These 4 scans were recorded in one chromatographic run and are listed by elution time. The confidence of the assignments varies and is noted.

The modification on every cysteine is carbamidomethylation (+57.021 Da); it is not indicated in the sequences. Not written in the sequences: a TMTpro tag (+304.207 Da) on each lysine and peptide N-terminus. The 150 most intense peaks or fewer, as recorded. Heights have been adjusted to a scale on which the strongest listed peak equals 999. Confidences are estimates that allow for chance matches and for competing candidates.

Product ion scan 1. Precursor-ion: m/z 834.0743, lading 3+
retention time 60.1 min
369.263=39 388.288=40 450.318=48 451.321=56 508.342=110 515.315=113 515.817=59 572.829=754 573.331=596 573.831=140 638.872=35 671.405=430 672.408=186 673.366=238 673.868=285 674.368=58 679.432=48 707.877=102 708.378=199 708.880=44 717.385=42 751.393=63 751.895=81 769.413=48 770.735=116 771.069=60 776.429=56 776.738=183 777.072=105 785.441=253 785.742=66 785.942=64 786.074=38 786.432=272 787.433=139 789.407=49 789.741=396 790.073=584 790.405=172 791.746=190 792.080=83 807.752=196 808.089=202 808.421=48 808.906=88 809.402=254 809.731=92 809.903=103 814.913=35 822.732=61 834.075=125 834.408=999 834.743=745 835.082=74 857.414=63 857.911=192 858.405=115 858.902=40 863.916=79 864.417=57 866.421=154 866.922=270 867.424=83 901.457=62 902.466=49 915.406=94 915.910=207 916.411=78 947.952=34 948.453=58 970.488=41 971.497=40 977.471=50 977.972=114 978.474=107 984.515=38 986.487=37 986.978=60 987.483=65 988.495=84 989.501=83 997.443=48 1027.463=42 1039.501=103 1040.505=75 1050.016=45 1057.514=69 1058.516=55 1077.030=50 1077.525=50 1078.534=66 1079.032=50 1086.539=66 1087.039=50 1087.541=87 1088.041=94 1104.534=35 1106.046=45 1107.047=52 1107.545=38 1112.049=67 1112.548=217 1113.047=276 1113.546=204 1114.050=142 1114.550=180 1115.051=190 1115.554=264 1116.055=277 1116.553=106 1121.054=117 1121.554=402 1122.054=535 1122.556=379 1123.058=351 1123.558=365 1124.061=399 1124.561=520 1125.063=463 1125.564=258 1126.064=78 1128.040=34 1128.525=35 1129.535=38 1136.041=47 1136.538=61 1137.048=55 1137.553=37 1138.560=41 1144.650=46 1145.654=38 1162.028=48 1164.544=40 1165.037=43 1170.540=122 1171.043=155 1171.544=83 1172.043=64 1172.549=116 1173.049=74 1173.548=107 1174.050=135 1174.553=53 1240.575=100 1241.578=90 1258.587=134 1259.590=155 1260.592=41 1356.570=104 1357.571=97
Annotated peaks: 508.342 y_2 +KG, 671.405 y_3 +Y, 786.432 y_4 +D, 901.457 y_5 +D, 988.495 y_6 +S, 1356.570 y_9 +SNS[+79.9663], 369.263 b_1^2+ +K, 515.315 b_3^2+ +YE, 1144.650 b_4 +D, 572.829 b_4^2+, 673.366 b_6^2+ +SN, 915.406 b_10^2+, 769.413 y_4-NH3, 970.488 y_6-H2O, 1057.514 y_7-H3PO4, 1258.587 y_9-H3PO4, 707.877 b_7-H3PO4^2+, 751.393 b_8-H3PO4^2+, 808.906 b_9-H3PO4^2+, 866.421 b_10-H3PO4^2+, 947.952 b_11-H3PO4^2+, 834.075 prec^3+, 515.817 b_3^2+ isotope, 573.331 b_4^2+ isotope, 573.831 b_4^2+ 2nd isotope, 672.408 y_3 isotope, 673.868 b_6^2+ isotope, 674.368 b_6^2+ 2nd isotope, 751.895 b_8-H3PO4^2+ isotope, 787.433 y_4 isotope, 866.922 b_10-H3PO4^2+ isotope, 867.424 b_10-H3PO4^2+ 2nd isotope, 902.466 y_5 isotope, 948.453 b_11-H3PO4^2+ isotope, 971.497 y_6-H2O isotope, 989.501 y_6 isotope, 1058.516 y_7-H3PO4 isotope, 1145.654 b_4 isotope, 1259.590 y_9-H3PO4 isotope, 1260.592 y_9-H3PO4 2nd isotope, 1357.571 y_9 isotope
Match: KYEDSNS[+79.9663]SDDYKG
Probability correct: 0.90
Alternative assignments: KYEDSNSS[+79.9663]DDYKG, probability 0.10
Localization is not certain.

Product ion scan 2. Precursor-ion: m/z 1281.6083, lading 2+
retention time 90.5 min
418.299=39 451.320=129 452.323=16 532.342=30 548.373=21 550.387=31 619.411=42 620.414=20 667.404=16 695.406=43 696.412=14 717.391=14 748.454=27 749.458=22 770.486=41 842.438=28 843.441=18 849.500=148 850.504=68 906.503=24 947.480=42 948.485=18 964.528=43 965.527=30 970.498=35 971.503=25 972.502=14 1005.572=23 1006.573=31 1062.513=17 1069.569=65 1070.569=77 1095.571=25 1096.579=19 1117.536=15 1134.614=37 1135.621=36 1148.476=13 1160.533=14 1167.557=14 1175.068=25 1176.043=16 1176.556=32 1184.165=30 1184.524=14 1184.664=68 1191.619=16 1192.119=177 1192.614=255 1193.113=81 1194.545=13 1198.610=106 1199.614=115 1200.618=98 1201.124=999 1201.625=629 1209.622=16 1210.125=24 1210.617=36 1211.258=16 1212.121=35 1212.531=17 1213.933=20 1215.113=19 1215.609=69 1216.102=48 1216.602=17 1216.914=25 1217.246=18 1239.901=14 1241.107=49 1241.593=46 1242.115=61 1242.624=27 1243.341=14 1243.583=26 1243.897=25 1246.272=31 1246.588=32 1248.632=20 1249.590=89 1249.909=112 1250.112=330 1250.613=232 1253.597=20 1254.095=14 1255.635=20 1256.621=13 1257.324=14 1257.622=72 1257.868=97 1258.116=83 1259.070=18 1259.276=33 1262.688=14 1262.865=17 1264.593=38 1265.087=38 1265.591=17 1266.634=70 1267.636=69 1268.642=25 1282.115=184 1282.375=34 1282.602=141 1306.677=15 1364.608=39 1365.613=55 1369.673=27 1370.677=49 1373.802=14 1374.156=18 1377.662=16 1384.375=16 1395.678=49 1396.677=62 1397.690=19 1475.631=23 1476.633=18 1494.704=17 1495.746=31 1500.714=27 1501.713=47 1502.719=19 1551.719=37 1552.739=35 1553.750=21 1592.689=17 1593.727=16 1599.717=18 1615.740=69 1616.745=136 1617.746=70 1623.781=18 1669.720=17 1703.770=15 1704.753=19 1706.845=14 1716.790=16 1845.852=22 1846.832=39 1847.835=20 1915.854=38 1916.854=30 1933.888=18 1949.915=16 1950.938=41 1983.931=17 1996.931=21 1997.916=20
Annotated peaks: 451.320 y_1 +K, 550.387 y_2 +V, 717.391 y_3 +S[+79.9663], 947.480 y_5 +TE, 1062.513 y_6 +D, 1364.608 y_9 +GNM, 418.299 b_1 +I, 532.342 b_2 +N, 695.406 b_3 +Y, 842.438 b_4 +M[+15.9949], 970.498 b_5 +Q, 1069.569 b_6 +V, 1198.610 b_7 +E, 1255.635 b_8 +G, 1369.673 b_9 +N, 1500.714 b_10 +M, 1615.740 b_11 +D, 1716.790 b_12 +T, 619.411 y_3-H3PO4, 748.454 y_4-H3PO4, 849.500 y_5-H3PO4, 964.528 y_6-H3PO4, 1095.571 y_7-H3PO4, 1266.634 y_9-H3PO4, 1395.678 y_10-H3PO4, 1475.631 y_10-H2O, 906.503 b_5-CH4SO, 1005.572 b_6-CH4SO, 1134.614 b_7-CH4SO, 667.404 a_3, 452.323 y_1 isotope, 620.414 y_3-H3PO4 isotope, 696.412 b_3 isotope, 749.458 y_4-H3PO4 isotope, 843.441 b_4 isotope, 850.504 y_5-H3PO4 isotope, 948.485 y_5 isotope, 965.527 y_6-H3PO4 isotope, 971.503 b_5 isotope, 972.502 b_5 2nd isotope, 1070.569 b_6 isotope, 1096.579 y_7-H3PO4 isotope, 1135.621 b_7-CH4SO isotope, 1199.614 b_7 isotope, 1200.618 b_7 2nd isotope, 1267.636 y_9-H3PO4 isotope, 1268.642 y_9-H3PO4 2nd isotope, 1365.613 y_9 isotope, 1396.677 y_10-H3PO4 isotope, 1397.690 y_10-H3PO4 2nd isotope, 1476.633 y_10-H2O isotope, 1501.713 b_10 isotope, 1502.719 b_10 2nd isotope
Match: INYM[+15.9949]QVEGNMDTES[+79.9663]VK
Probability correct: 0.99

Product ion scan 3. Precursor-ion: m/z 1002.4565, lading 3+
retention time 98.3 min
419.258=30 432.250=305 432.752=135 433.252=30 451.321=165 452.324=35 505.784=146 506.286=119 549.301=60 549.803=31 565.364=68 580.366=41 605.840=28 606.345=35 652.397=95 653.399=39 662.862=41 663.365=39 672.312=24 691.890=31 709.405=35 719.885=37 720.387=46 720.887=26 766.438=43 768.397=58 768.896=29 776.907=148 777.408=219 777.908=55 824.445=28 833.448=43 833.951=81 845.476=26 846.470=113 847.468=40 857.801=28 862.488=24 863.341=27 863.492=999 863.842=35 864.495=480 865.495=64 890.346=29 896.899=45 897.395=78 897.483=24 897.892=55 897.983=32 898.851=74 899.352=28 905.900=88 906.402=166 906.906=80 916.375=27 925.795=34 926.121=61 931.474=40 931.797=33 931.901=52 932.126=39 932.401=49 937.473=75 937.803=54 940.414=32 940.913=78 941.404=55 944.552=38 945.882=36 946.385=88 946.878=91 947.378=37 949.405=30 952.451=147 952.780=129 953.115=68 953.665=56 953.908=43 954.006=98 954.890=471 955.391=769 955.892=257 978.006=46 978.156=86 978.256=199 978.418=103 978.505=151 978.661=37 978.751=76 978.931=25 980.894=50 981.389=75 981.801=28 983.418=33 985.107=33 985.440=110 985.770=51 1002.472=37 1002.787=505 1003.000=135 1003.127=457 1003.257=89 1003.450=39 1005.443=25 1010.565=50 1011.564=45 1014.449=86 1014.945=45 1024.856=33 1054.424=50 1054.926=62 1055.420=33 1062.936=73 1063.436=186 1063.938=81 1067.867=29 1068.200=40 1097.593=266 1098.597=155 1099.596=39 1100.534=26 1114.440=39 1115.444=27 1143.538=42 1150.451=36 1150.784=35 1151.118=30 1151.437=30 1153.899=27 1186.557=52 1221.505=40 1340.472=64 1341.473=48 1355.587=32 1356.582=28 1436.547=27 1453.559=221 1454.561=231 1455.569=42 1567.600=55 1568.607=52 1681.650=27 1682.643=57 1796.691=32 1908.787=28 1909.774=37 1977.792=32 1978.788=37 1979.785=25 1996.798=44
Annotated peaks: 451.321 y_1 +K, 565.364 y_2 +N, 652.397 y_3 +S, 766.438 y_4 +N, 863.492 y_5 +P, 432.250 y_5^2+, 1010.565 y_6 +F, 505.784 y_6^2+, 1097.593 y_7 +S, 549.301 y_7^2+, 605.840 y_8^2+ +L, 662.862 y_9^2+ +N, 719.885 y_10^2+ +N, 776.907 y_11^2+ +N, 833.448 y_12^2+ +I, 897.483 y_13^2+ +Q, 419.258 b_1 +N, 916.375 b_5, 1340.472 b_8 +S[+79.9663]EQ, 1453.559 b_9 +I, 1567.600 b_10 +N, 1681.650 b_11 +N, 1908.787 b_13 +NL, 845.476 y_5-H2O, 846.470 y_5-NH3, 768.397 y_11-NH3^2+, 824.445 y_12-H2O^2+, 1114.440 b_7-H3PO4, 1355.587 b_9-H3PO4, 1977.792 b_14-H2O, 432.752 y_5^2+ isotope, 433.252 y_5^2+ 2nd isotope, 452.324 y_1 isotope, 506.286 y_6^2+ isotope, 549.803 y_7^2+ isotope, 606.345 y_8^2+ isotope, 653.399 y_3 isotope, 663.365 y_9^2+ isotope, 720.387 y_10^2+ isotope, 720.887 y_10^2+ 2nd isotope, 768.896 y_11-NH3^2+ isotope, 777.408 y_11^2+ isotope, 777.908 y_11^2+ 2nd isotope, 833.951 y_12^2+ isotope, 847.468 y_5-NH3 isotope, 864.495 y_5 isotope, 865.495 y_5 2nd isotope, 897.983 y_13^2+ isotope, 1011.564 y_6 isotope, 1098.597 y_7 isotope, 1099.596 y_7 2nd isotope, 1115.444 b_7-H3PO4 isotope, 1341.473 b_8 isotope, 1356.582 b_9-H3PO4 isotope, 1454.561 b_9 isotope, 1455.569 b_9 2nd isotope, 1568.607 b_10 isotope, 1978.788 b_14-H2O isotope, 1979.785 b_14-H2O 2nd isotope
Match: NTS[+79.9663]NDS[+79.9663]EQINNNLSFPNSNK
Probability correct: 0.55
Alternative assignments: NT[+79.9663]SNDS[+79.9663]EQINNNLSFPNSNK, probability 0.40
Localization is not certain.

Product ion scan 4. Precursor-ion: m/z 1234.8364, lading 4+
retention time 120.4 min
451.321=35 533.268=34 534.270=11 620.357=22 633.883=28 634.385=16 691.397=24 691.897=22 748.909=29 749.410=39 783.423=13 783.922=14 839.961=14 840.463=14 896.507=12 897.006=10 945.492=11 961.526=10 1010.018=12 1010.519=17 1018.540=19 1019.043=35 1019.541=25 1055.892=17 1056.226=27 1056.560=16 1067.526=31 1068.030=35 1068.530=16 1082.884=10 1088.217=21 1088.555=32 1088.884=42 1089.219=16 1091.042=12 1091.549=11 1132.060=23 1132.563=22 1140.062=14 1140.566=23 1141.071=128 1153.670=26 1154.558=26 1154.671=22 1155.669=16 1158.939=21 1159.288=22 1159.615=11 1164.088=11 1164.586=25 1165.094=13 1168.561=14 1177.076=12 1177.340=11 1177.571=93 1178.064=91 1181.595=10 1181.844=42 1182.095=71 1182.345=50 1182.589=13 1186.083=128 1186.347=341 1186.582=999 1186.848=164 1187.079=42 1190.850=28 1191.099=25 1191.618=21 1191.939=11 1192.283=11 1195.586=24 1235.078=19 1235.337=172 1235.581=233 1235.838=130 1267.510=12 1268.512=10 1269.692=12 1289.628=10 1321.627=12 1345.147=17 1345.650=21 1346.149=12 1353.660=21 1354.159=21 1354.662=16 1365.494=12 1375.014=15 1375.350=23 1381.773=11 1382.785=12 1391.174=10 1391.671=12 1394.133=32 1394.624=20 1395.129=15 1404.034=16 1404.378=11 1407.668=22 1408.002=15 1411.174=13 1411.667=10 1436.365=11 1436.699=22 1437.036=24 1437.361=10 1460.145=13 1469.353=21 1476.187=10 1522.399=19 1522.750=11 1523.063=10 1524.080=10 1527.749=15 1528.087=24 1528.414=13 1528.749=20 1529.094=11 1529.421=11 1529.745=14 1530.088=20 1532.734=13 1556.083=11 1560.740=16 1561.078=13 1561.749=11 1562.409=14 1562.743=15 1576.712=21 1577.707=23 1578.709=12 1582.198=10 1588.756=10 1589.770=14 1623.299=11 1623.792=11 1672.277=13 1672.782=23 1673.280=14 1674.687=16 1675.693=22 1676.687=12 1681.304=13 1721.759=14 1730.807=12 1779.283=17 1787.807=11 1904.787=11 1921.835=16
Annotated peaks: 533.268 y_5, 1365.494 y_11, 1674.687 y_14 +PIV, 620.357 b_3 +VTD, 633.883 b_6^2+ +VKD, 1381.773 b_7 +D, 691.397 b_7^2+, 748.909 b_8^2+ +D, 945.492 b_11^2+ +S[+79.9663]LL, 1010.018 b_12^2+ +E, 1067.526 b_13^2+ +D, 1088.217 b_20^3+, 1267.510 y_11-H3PO4, 1576.712 y_14-H3PO4, 783.423 b_9-H3PO4^2+, 839.961 b_10-H3PO4^2+, 896.507 b_11-H3PO4^2+, 1018.540 b_13-H3PO4^2+, 1164.088 b_15-H3PO4^2+, 1321.627 b_17-NH3^2+, 1623.299 b_20-NH3^2+, 534.270 y_5 isotope, 634.385 b_6^2+ isotope, 691.897 b_7^2+ isotope, 749.410 b_8^2+ isotope, 783.922 b_9-H3PO4^2+ isotope, 840.463 b_10-H3PO4^2+ isotope, 897.006 b_11-H3PO4^2+ isotope, 1010.519 b_12^2+ isotope, 1019.043 b_13-H3PO4^2+ isotope, 1019.541 b_13-H3PO4^2+ 2nd isotope, 1068.030 b_13^2+ isotope, 1068.530 b_13^2+ 2nd isotope, 1088.555 b_20^3+ isotope, 1088.884 b_20^3+ 2nd isotope, 1089.219 b_20^3+ 3rd isotope, 1164.586 b_15-H3PO4^2+ isotope, 1165.094 b_15-H3PO4^2+ 2nd isotope, 1268.512 y_11-H3PO4 isotope, 1382.785 b_7 isotope, 1577.707 y_14-H3PO4 isotope, 1578.709 y_14-H3PO4 2nd isotope, 1623.792 b_20-NH3^2+ isotope, 1675.693 y_14 isotope, 1676.687 y_14 2nd isotope
Match: VTDVKDDDS[+79.9663]LLEDQYSFGNKPIVYEEES[+79.9663]DAGETR
Probability correct: 0.85

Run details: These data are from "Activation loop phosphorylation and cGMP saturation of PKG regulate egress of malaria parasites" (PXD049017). Organism of origin: Plasmodium falciparum 3D7. The digesting enzyme was trypsin. Recorded with CID fragmentation (instrument: Orbitrap Eclipse).